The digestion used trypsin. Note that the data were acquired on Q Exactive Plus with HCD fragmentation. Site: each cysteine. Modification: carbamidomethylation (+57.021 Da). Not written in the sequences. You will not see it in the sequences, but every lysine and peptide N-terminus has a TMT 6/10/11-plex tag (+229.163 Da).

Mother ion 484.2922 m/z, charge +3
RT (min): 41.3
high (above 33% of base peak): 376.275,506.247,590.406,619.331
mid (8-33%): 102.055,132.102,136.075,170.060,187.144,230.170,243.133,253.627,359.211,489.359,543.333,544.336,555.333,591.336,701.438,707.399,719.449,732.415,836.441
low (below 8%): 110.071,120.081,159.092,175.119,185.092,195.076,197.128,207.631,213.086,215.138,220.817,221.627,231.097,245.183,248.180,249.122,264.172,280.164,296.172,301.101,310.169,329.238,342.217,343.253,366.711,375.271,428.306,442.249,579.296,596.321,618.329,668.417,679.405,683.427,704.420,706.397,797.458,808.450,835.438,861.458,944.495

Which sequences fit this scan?
EM[Oxidation]LLETLK
Match probability: 0.99
Other possibilities: none found

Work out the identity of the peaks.
ion	m/z
y1	376.275
y2	489.359
y2²⁺	245.183
y3	590.406
y4	719.449
b1	359.211
b2	506.247
b3	619.331
b4	732.415
b5	861.458
y4-H2O	701.438
b2-CH4SO	442.249
b3-CH4SO	555.333
b4-CH4SO	668.417
b5-CH4SO	797.458
b6-H2O	944.495
a3	591.336
a4	704.420
int. TL-CO	187.144
int. TL-H2O	197.128
int. ET-H2O	213.086
int. TL	215.138
int. ET	231.097
int. LE	243.133
imm E	102.055
intact tag	230.170